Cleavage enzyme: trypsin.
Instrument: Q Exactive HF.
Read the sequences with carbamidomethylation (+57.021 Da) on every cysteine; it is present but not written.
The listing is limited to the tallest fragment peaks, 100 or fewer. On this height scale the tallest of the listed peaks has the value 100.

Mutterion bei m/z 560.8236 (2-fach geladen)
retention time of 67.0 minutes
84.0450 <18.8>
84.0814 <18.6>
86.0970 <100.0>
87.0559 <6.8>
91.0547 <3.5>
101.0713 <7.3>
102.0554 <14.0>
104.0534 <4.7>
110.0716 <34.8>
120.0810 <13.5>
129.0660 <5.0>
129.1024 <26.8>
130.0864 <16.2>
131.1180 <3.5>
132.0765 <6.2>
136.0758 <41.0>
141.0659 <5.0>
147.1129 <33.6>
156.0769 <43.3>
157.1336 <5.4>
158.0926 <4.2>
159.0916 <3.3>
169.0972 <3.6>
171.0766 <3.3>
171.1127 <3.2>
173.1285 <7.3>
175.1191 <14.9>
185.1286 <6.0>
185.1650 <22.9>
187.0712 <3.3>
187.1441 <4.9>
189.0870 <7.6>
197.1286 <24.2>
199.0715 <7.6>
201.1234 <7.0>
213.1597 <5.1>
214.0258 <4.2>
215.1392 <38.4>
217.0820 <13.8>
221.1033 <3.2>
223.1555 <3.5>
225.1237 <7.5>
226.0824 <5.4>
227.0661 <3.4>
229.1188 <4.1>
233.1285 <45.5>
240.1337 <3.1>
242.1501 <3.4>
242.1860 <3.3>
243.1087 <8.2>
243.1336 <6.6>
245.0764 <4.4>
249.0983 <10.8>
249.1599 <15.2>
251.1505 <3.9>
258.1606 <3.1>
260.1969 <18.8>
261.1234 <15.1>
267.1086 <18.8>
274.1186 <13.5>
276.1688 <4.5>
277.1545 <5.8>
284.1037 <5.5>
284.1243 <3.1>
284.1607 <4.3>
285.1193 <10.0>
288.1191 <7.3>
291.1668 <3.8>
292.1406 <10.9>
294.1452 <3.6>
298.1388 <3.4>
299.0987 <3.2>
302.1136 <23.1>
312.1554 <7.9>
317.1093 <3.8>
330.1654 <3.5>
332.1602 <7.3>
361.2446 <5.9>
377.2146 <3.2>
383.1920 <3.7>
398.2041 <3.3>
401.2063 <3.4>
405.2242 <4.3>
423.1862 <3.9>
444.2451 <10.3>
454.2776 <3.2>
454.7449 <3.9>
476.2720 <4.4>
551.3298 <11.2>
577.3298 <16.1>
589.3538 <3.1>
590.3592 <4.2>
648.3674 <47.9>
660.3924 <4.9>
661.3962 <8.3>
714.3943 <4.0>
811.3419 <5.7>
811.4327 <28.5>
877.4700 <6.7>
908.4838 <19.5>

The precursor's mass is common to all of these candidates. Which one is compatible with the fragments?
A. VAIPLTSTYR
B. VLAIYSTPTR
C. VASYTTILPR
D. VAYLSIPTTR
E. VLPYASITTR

Choice E, VLPYASITTR.

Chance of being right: 0.99
Marked peaks: 175.1191: y1, 276.1688: y2, 377.2146: y3, 577.3298: y5, 648.3674: y6, 811.4327: y7, 908.4838: y8, 454.7449: y8++, 213.1597: b2, 158.0926: y1-NH3, 185.1650: a2, 332.1602: int. PYA, 86.0970: immonium L/I, 136.0758: immonium Y
Probable second peptide in the scan: ELSEALDTIK (2+), giving 147.1129: y1, 243.1336: b2, 260.1969: y2, 330.1654: b3, 361.2446: y3, 476.2720: y4, 589.3538: y5, 660.3924: y6